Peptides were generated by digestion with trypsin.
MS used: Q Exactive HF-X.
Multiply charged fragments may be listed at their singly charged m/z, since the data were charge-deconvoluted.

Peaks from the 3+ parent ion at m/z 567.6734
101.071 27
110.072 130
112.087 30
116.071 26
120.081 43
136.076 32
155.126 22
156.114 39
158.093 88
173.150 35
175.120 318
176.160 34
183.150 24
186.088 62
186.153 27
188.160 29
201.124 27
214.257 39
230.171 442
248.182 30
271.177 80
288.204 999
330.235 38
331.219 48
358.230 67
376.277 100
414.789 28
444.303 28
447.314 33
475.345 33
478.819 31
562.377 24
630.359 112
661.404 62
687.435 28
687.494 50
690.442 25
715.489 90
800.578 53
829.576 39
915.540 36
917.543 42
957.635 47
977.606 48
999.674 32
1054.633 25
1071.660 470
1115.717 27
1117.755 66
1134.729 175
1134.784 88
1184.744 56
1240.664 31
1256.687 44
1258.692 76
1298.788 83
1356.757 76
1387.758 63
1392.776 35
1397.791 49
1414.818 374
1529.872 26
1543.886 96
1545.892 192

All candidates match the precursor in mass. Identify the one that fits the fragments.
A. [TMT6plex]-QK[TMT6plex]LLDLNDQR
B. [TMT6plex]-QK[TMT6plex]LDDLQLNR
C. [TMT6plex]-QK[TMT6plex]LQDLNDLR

(C)
Matched b and y fragment ions: 4 for A, 4 for B and 10 for C.

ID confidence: 99%
Fragment assignments:
mz,ion
288.20,y2
1071.66,b5
230.17,intact tag
175.12,y1
630.36,y5
715.49,b2
158.09,y1-NH3
1298.79,b7
271.18,y2-NH3
358.23,b1
1184.74,b6
800.58,a3
687.49,a2
330.24,a1
478.82,b4^2
112.09,immonium R-NH3
414.79,b3^2
101.07,immonium Q
1054.63,b5-NH3